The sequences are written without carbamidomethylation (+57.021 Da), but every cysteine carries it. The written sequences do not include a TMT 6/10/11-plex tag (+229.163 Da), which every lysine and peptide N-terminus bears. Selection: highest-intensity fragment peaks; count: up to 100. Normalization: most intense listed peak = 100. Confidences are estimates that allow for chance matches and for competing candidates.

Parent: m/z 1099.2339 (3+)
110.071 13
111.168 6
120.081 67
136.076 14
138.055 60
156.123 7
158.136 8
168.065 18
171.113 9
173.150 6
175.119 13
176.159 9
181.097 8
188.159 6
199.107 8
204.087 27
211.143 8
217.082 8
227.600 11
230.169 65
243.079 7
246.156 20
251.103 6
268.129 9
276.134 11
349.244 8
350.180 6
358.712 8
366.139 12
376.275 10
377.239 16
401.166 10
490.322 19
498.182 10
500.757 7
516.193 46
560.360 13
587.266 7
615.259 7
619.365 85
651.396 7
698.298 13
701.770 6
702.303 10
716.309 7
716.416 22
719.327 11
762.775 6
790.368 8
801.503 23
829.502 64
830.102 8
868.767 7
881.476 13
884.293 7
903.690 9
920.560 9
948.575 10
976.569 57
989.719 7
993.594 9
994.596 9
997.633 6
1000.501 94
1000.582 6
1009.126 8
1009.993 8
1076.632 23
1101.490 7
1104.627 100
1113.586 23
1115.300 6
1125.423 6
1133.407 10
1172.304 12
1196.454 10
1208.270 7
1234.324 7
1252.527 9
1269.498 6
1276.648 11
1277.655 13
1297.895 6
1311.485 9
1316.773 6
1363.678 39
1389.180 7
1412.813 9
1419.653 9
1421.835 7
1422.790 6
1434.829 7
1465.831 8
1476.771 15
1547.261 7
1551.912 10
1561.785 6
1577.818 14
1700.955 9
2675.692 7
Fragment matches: 175.119 -> y_1 +R | 719.327 -> y_5 | 790.368 -> y_6 +A | 1000.501 -> y_8 +PL | 500.757 -> y_8(2+) | 1113.586 -> y_9 +L | 1276.648 -> y_10 +Y | 1363.678 -> y_11 +S | 1476.771 -> y_12 +I | 1577.818 -> y_13 +T | 377.239 -> b_1 +F | 490.322 -> b_2 +L | 619.365 -> b_3 +E | 716.416 -> b_4 +P | 829.502 -> b_5 +I | 976.569 -> b_6 +F | 1104.627 -> b_7 +Q | 702.303 -> y_5-NH3 | 349.244 -> a_1 | 801.503 -> a_5 | 948.575 -> a_6 | 1076.632 -> a_7 | 171.113 -> int. PT-CO | 181.097 -> int. PT-H2O | 199.107 -> int. PT | 211.143 -> int. PI | 251.103 -> int. SY | 276.134 -> int. FQ | 401.166 -> int. PTSD | 516.193 -> int. PTSDD | 615.259 -> int. PTSDDV | 110.071 -> imm H | 120.081 -> imm F | 136.076 -> imm Y | 230.169 -> cleaved tag | 1277.655 -> y_10+i
Best match: FLEPIFQPTSDDVTISYLPLAHMFER, probability 0.99
PTMs: only the fixed ones
Molecular formula: C151[13C]4H232N33[15N]O43S
Error: -1.2 ppm
Intensity explained: 61%
Bonds covered: 16 of 25
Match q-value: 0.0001
Protein match: Long-chain-fatty-acid--CoA ligase 5 (Acsl5, Q8JZR0)
Protein positions: 288-313
Measured neutral mass: 3294.680 Da

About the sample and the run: Sample origin: Mus musculus. Experimental condition: strain: C57BL/6N; sex: male and female mixed in TMT set. The enzyme used for digestion was trypsin. How were the spectra acquired? On Orbitrap Exploris 240, using HCD.